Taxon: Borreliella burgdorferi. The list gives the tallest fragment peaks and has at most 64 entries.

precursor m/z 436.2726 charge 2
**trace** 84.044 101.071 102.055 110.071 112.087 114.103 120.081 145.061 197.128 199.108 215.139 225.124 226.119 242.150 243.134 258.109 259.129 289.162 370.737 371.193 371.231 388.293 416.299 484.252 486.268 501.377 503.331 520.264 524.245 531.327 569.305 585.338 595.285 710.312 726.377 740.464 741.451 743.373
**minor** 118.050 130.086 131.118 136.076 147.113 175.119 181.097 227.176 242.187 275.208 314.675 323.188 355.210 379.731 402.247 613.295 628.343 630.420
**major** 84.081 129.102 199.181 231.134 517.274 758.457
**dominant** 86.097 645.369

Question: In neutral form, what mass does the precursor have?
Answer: 870.531 Da, calculated as (m/z − 1.00728) × 2.

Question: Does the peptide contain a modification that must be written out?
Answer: Yes, record deamidation on N4.

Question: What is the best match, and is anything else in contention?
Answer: LIKN(deam)INR
How sure: near certain, 99%

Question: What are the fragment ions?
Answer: 175.12 -> y1 | 289.16 -> y2 | 402.25 -> y3 | 517.27 -> y4 | 645.37 -> y5 | 323.19 -> y5 2+ | 758.46 -> y6 | 379.73 -> y6 2+ | 227.18 -> b2 | 628.34 -> y5-NH3 | 314.68 -> y5-NH3 2+ | 199.18 -> a2 | 242.19 -> int(IK) | 84.08 -> imm K-NH3 | 86.10 -> imm L/I | 112.09 -> imm R-NH3

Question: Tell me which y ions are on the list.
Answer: y1, y2, y3, y4, y5 and y6.

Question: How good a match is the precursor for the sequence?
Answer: The computed m/z is 436.2716; the error is therefore +2.2 ppm.